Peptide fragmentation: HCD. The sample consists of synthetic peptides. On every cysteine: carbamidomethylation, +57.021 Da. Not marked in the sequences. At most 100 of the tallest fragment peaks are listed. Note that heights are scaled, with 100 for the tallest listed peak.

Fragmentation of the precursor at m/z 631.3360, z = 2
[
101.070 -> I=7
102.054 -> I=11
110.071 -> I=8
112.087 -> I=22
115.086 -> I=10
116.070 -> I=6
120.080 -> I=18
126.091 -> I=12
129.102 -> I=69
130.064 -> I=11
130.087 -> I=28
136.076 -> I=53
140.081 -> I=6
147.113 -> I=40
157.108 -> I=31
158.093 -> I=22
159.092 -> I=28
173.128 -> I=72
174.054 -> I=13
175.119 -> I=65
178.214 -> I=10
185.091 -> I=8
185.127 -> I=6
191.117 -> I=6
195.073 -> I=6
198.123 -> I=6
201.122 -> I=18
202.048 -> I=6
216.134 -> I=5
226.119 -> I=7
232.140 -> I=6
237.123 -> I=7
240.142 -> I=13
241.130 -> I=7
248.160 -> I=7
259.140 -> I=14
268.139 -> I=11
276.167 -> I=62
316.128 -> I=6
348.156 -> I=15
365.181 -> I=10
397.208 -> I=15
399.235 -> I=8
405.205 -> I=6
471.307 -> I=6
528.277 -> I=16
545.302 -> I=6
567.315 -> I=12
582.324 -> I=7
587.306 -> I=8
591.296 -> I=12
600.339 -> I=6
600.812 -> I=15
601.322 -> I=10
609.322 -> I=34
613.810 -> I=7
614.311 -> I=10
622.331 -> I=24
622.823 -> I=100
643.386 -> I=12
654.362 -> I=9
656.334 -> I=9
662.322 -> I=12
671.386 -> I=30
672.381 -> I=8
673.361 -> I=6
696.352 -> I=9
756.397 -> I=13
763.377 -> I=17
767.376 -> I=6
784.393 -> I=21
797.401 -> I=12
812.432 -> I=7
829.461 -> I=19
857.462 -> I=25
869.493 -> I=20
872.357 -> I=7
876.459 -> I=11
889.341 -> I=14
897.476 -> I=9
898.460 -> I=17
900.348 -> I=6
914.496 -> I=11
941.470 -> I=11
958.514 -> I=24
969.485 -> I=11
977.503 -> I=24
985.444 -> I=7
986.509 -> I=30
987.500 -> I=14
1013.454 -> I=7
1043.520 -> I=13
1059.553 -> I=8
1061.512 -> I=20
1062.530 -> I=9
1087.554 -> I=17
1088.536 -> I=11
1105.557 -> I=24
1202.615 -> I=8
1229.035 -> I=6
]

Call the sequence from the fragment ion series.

In neutral form, the 2+ precursor at m/z 631.3360 has a mass of 1260.657 Da.

y series | from C-terminus | start H2O + H+ (19.018):
y1 175.119: +156.101 = R
y2 276.167: +101.048 = T
y3 405.205: +129.038 = E
y4 591.296: +186.091 = W
y5 662.322: +71.026 = A
y6 763.377: +101.055 = T
y7 876.459: +113.082 = L/I
y8 977.503: +101.044 = T
y9 1105.557: +128.054 = Q
From the last y ion to the intact peptide (MH+): 156.11 = R

Stepping through the b ions from the N-terminus, beginning from a proton (1.007):
b? 600.339: +599.332 = residues not identified by this step
b? 671.386: +71.047 = A
b? 857.462: +186.076 = W
b? 986.509: +129.047 = E
b? 1087.554: +101.045 = T
The whole peptide (MH+ - H2O) lies 156.10 above the last b ion, matching R

The spectrum matches RQTITAWETR, whose calculated mass is 1260.657 Da. The ladders do not distinguish L from I.

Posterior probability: 99%
Fragment assignments:
- y1, 175.12
- y2, 276.17
- y3, 405.21
- y4, 591.30
- y5, 662.32
- y6, 763.38
- y7, 876.46
- y8, 977.50
- y9, 1105.56
- b5, 600.34
- b6, 671.39
- b7, 857.46
- b8, 986.51
- b9, 1087.55
- y1-H2O, 157.11
- y1-NH3, 158.09
- y2-NH3, 259.14
- y9-NH3, 1088.54
- b2-NH3, 268.14
- b6-NH3, 654.36
- b8-NH3, 969.49
- a6, 643.39
- a8, 958.51
- a9, 1059.55
- precursor-H2O^2, 622.33
- precursor-NH3^2, 622.82
- Q immonium, 101.07
- E immonium, 102.05
- R-NH3 immonium, 112.09
- W immonium, 159.09